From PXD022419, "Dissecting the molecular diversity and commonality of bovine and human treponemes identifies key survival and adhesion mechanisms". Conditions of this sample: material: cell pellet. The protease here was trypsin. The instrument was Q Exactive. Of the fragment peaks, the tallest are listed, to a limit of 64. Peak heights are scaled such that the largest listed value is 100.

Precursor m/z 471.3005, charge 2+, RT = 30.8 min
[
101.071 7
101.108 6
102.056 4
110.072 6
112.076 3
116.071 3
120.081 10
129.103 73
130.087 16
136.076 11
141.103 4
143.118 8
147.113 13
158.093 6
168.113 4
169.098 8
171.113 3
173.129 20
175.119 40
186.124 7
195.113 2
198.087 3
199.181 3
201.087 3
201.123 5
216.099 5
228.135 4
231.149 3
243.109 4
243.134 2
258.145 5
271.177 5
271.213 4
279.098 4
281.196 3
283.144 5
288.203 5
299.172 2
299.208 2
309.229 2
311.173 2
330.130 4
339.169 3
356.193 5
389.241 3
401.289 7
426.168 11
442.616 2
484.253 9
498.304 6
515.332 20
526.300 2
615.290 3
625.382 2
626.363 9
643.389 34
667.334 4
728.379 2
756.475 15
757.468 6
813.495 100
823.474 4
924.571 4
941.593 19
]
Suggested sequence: KGIQNLIR (confidence 95%)
PTMs: none | Formula: C41H76N14O11 | Theoretical neutral mass: 940.5818 Da | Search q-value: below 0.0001 | Measured neutral mass: 940.586 Da
Peak assignments:
- 101.07: Q immonium
- 101.11: a1+
- 143.12: GI-CO internal
- 158.09: y1-NH3+
- 168.11: b2-H2O+
- 169.10: b2-NH3+
- 171.11: GI internal
- 175.12: y1+
- 186.12: b2+
- 228.14: NL internal
- 243.11: QN internal
- 271.18: y2-NH3+
- 271.21: a3+
- 281.20: b3-H2O+
- 288.20: y2+
- 299.17: GIQ internal
- 299.21: b3+
- 356.19: IQN internal
- 401.29: y3+
- 498.30: y4-NH3+
- 515.33: y4+
- 626.36: y5-NH3+
- 643.39: y5+
- 756.48: y6+
- 813.50: y7+
- 941.59: precursor+